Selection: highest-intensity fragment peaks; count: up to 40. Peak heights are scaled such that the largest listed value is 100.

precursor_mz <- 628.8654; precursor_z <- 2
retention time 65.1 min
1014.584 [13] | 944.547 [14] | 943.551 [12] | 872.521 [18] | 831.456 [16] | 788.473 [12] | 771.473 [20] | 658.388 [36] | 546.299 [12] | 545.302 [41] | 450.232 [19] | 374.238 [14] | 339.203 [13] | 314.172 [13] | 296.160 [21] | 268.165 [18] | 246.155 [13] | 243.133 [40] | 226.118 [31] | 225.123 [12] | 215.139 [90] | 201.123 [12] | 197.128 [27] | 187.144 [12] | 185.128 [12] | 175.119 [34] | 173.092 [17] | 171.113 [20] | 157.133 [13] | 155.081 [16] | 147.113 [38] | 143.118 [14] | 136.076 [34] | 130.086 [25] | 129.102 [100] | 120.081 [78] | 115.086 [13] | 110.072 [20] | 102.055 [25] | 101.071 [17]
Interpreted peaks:
y_1 +K	147.113
y_4 +GGI	374.238
y_6 +GN	545.302
y_7 +L	658.388
y_8 +L	771.473
y_9 +T	872.521
y_10 +A	943.551
y_11 +A	1014.584
b_2 +EL	243.133
b_3 +A	314.172
y_1-H2O	129.102
y_1-NH3	130.086
b_2-H2O	225.123
b_3-H2O	296.160
a_1	102.055
a_2	215.139
int(LG-CO)	143.118
int(AT-H2O)	155.081
int(LA-CO)	157.133
int(LG)	171.113
int(AT)	173.092
int(LA)	185.128
y_10 13C	944.547
What it could be:
  ELAATLLGNGGIK (0.99)
Molecular formula: C55H97N15O18; Explained intensity: 62%; Bonds covered: 8 of 12; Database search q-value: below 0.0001; Protein: 6-phosphogluconate dehydrogenase, decarboxylating (PANT1444_LOCUS8760, A0A7S0EHA0); Residues the ladder does not order: E1-L2, G8-N9, G10-I12

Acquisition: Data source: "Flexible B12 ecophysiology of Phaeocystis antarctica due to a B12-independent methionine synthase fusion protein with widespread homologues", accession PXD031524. Sample source (organism): Phaeocystis antarctica. Cleavage enzyme: trypsin. Note that the instrument was Q Exactive.